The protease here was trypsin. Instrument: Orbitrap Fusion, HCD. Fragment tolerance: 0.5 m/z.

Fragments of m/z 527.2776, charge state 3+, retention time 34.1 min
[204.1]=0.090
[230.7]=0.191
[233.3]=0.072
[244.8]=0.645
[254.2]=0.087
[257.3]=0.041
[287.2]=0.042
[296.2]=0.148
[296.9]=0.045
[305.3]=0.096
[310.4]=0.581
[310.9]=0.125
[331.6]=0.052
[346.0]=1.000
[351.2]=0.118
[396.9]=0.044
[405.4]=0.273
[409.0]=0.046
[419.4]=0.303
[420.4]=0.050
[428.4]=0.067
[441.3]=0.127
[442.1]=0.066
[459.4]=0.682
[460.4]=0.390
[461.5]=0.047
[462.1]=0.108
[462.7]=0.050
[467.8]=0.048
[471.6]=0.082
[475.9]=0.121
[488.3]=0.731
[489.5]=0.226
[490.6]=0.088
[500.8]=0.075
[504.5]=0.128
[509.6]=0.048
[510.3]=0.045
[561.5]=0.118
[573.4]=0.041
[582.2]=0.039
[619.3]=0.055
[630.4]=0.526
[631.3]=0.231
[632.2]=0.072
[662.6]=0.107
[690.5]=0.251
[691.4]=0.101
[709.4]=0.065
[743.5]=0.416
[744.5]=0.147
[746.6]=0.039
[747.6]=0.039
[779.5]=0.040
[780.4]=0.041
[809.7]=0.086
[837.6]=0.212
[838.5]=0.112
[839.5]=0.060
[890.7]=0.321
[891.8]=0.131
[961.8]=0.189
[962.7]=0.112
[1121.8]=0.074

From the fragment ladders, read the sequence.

A neutral mass of 1578.811 Da follows from the precursor at m/z 527.2776 with charge 3+.

Take water plus a proton (19.018) as the start and read the y series from the C-terminus:
y2 204.1: +185.1 = possibly A + N, or G + K/Q (order not shown)
y3 305.3: +101.2 = T
y5 459.4: +154.1 = possibly G + P (order not shown)
y6 573.4: +114.0 = N
y7 630.4: +57.0 = G
y8 743.5: +113.1 = L/I
y9 890.7: +147.2 = F
y10 961.8: +71.1 = A
From the last y ion to the whole peptide (MH+): 618.0 = a gap (residues unknown)

b series, reading in from the N-terminus, initial value a proton (1.007):
b2 254.2: +253.2 = possibly P + R (order not shown)
b3 351.2: +97.0 = P
b4 488.3: +137.1 = H
b5 619.3: +131.0 = M
b6 690.5: +71.2 = A
b7 837.6: +147.1 = F
b? 1121.8: +284.2 = possibly F + H, or H + M(+15.99), or K/Q + R (order not shown)

Result: <gap 253.2>PHMAFLGN<gap 154.1>T<gap 185.1>, incomplete where a mass is shown. Leu and Ile weigh the same, so both are written L.

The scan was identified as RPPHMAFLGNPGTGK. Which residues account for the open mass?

- RP: calculated 253.154, observed 253.2
- PG: calculated 154.074, observed 154.1
- GK: calculated 185.116, observed 185.1
Total: 1578.809 Da calculated, 1578.811 Da from the precursor.

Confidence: firm
Peak annotations:
204.1 → y(2)
244.8 → b(4)(2+)
254.2 → b(2)
305.3 → y(3)
310.4 → b(5)(2+)
346.0 → b(6)(2+)
351.2 → b(3)
419.4 → b(7)(2+)
441.3 → y(5)-H2O
459.4 → y(5)
475.9 → b(8)(2+)
488.3 → b(4)
489.5 → b(4) 13C
504.5 → b(9)(2+)
561.5 → b(10)(2+)
573.4 → y(6)
619.3 → b(5)
630.4 → y(7)
631.3 → y(7) 13C
662.6 → a(6)
690.5 → b(6)
691.4 → b(6) 13C
743.5 → y(8)
744.5 → y(8) 13C
837.6 → b(7)
838.5 → b(7) 13C
890.7 → y(9)
891.8 → y(9) 13C
961.8 → y(10)
962.7 → y(10) 13C
1121.8 → b(10)